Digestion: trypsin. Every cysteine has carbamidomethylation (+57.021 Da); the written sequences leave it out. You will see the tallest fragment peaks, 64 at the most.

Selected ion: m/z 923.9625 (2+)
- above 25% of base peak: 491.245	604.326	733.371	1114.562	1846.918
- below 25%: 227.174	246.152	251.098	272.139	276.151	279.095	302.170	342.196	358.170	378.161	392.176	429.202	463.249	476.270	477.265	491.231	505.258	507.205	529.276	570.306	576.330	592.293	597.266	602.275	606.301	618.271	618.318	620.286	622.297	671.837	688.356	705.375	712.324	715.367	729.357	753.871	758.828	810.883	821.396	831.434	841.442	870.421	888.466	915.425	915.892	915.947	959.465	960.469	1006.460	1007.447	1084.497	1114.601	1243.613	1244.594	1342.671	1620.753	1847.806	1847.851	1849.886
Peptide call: IIDYVEPEPSVETVEK
Est. probability: 0.99
Formula: C83H131N17O30 | Theoretical neutral mass: 1845.9248 Da | Error: -7.8 ppm | Matched intensity: 73% | Bonds covered: 8 of 15 | Residues the ladder does not order: P7-E8, P9-E12, T13-V14, E15-K16
Labelled peaks:
| m/z | ion |
|---|---|
| 227.174 | b2+ |
| 276.151 | y2+ |
| 279.095 | DY internal |
| 342.196 | b3+ |
| 378.161 | DYV internal |
| 392.176 | IDY internal |
| 476.270 | y4+ |
| 477.265 | a4+ |
| 491.245 | IDYV internal |
| 505.258 | b4+ |
| 507.205 | DYVE internal |
| 604.326 | b5+ |
| 622.297 | y11++ |
| 671.837 | y12++ |
| 705.375 | a6+ |
| 715.367 | b6-H2O+ |
| 733.371 | b6+ |
| 810.883 | y14++ |
| 888.466 | y8+ |
| 959.465 | b8+ |
| 1114.562 | y10+ |
| 1243.613 | y11+ |
| 1342.671 | y12+ |
| 1620.753 | y14+ |
| 1846.918 | prec+ |